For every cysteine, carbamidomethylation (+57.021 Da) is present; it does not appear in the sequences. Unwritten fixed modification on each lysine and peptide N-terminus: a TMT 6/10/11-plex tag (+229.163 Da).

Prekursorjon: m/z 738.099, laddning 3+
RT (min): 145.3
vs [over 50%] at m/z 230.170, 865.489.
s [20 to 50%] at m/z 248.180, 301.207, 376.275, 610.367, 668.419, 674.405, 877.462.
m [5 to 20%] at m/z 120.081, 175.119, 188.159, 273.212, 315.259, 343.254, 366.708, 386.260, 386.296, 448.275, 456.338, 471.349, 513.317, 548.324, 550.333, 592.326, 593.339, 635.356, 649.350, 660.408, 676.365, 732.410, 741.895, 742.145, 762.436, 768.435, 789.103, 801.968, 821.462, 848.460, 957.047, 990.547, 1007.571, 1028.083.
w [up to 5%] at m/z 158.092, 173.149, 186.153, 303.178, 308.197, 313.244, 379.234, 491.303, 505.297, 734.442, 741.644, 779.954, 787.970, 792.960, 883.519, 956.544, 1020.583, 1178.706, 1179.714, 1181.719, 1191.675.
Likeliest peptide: AFGSGIDIKPGTPPIAGR
Estimated confidence: confident, 99%
Other candidates: none
Chemical formula: C95[13C]8H168N24[15N]2O27 | Share of listed intensity explained: 61% | Taxon: Homo sapiens | Precursor neutral mass: 2211.275 Da | Residues whose order the peaks leave open: G11-T12, P14-I15, A16-G17
Fragment ions:
immonium F 120.08
y1-NH3 158.09
y1 175.12
tag ion 230.17
a1 273.21
b1 301.21
y3 303.18
internal-PPI 308.20
internal-PPIA 379.23
b2 448.28
internal-IK 471.35
b3 505.30
y5 513.32
b4 592.33
y6-NH3 593.34
y6 610.37
b5 649.35
y11++ 668.42
b9++ 674.41
a6 734.44
b6 762.44
y8 768.44
b12-H2O++ 792.96
b12++ 801.97
y9-NH3 848.46
y9 865.49
b7 877.46
y17++ 956.54
y17++ 13C 957.05
b8 990.55

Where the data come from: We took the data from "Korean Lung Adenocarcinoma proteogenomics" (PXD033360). Derived from Homo sapiens. The protein sample was treated with trypsin for digestion. Acquisition details: instrument Q Exactive, fragmentation HCD.